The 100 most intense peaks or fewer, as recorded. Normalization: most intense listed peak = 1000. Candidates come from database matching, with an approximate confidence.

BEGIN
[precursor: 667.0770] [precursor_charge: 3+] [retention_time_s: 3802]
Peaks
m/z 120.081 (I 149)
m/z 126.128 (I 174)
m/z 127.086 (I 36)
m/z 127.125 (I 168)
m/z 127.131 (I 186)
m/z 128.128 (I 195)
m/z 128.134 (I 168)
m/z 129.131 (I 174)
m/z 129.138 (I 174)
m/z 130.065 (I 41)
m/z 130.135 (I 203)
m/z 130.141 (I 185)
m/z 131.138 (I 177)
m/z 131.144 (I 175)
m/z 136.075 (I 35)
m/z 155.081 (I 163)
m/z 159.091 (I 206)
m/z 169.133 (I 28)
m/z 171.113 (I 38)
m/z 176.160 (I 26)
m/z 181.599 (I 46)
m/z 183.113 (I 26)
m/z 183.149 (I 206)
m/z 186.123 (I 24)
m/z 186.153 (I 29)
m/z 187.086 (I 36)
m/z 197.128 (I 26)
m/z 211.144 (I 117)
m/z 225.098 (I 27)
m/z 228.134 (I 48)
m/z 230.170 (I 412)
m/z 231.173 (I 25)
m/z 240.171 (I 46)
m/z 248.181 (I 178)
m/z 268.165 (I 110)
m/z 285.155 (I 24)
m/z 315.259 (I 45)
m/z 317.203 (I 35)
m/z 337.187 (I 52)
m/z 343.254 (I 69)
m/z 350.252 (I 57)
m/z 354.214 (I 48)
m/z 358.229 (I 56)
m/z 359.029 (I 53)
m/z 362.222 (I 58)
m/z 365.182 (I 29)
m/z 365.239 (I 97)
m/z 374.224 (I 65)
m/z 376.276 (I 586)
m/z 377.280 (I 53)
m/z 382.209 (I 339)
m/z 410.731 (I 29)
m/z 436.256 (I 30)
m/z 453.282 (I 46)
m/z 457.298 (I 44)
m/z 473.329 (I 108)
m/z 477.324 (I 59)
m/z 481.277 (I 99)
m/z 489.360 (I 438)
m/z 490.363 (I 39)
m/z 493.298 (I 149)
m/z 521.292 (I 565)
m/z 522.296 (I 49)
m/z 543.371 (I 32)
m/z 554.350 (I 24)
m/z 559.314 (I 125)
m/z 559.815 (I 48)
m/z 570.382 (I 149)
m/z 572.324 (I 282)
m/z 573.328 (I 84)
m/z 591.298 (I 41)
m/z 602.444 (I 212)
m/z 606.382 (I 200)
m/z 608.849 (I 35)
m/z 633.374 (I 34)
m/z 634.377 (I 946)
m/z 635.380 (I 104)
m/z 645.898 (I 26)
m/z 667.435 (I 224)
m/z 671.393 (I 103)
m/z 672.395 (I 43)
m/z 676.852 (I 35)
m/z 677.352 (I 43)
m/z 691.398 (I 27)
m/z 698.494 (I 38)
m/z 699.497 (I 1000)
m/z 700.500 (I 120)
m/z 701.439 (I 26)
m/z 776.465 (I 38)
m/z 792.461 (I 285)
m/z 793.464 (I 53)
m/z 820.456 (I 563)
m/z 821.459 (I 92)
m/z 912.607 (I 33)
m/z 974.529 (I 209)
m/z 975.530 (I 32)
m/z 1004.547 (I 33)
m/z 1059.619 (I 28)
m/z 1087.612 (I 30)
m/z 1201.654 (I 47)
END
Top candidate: [TMT6plex]-SGFLWPGLNVPLIK[TMT6plex] [secure]
Chemical formula: C92[13C]8H157N19[15N]2O21 | Precursor error: +1.0 ppm | Bond coverage: 12 of 13 | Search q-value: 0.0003 | Protein's organism: Rattus norvegicus | Order not shown by the fragments: P6-G7
Explained peaks:
120.081 → imm. F
126.128 → tag reporter
127.086 → int PG-CO
127.125 → tag reporter
127.131 → tag reporter
128.128 → tag reporter
128.134 → tag reporter
129.131 → tag reporter
129.138 → tag reporter
130.135 → tag reporter
130.141 → tag reporter
131.138 → tag reporter
131.144 → tag reporter
155.081 → int PG
159.091 → imm. W
169.133 → int VP-CO
171.113 → int GL
183.149 → int PL-CO
197.128 → int VP
211.144 → int PL
228.134 → int LN
230.170 → tag ion
231.173 → tag ion isotope
268.165 → int PGL
285.155 → int GLN
317.203 → b1+
350.252 → y4++
374.224 → b2+
376.276 → y1+
377.280 → y1+ isotope
382.209 → int PGLN
481.277 → int PGLNV
489.360 → y2+
490.363 → y2+ isotope
493.298 → a3+
521.292 → b3+
522.296 → b3+ isotope
602.444 → y3+
606.382 → a4+
634.377 → b4+
635.380 → b4+ isotope
699.497 → y4+
700.500 → y4+ isotope
792.461 → a5+
793.464 → a5+ isotope
820.456 → b5+
821.459 → b5+ isotope
912.607 → y6+
974.529 → b7+
975.530 → b7+ isotope
1059.619 → a8+
1087.612 → b8+
1201.654 → b9+

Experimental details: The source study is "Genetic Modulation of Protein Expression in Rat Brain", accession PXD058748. Species of origin: Rattus norvegicus. Sample details: material: whole brain. Proteins were proteolysed with trypsin. Acquisition: HCD on Orbitrap Fusion.